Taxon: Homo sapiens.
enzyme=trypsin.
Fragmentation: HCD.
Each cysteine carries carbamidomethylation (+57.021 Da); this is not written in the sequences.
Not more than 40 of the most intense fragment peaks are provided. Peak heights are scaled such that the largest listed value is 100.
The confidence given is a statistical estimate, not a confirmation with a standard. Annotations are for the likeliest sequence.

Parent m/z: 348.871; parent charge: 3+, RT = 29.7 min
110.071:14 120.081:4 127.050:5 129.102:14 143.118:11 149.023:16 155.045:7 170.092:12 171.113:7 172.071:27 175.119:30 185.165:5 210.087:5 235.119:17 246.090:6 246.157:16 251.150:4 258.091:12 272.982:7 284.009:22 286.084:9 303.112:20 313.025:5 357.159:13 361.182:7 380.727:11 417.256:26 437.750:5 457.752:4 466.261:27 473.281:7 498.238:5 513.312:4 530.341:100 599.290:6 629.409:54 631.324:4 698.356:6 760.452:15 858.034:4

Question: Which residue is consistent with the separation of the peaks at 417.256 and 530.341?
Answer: Observed difference: 113.085. Matching residue: leucine or isoleucine (L/I). Residue mass: 113.084.

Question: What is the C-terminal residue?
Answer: Arginine, written R.

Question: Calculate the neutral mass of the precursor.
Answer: Neutral mass: 1043.591 Da; formula: (m/z − 1.00728) × 3.

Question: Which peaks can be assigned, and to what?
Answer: y1 +R (175.119), y3 +NK (417.256), y4 +L (530.341), y5 +V (629.409), y6 +M (760.452), y6 2+ (380.727), y7 2+ +N (437.750), y8 2+ +G (466.261), b2 +LG (171.113), y4-NH3 (513.312), y8-NH3 2+ (457.752), b5-NH3 (498.238), a2 (143.118), internal GN (172.071), internal NM (246.090), internal GNM (303.112)

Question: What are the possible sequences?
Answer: LGNMVLNKR
Probability correct: 0.99

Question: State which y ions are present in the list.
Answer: y1, y3, y4, y5, y6, y7 and y8.

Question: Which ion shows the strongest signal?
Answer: The ion y4 gives the peak at m/z 530.341; it corresponds to the last 4 residues (LNKR), charge 1+.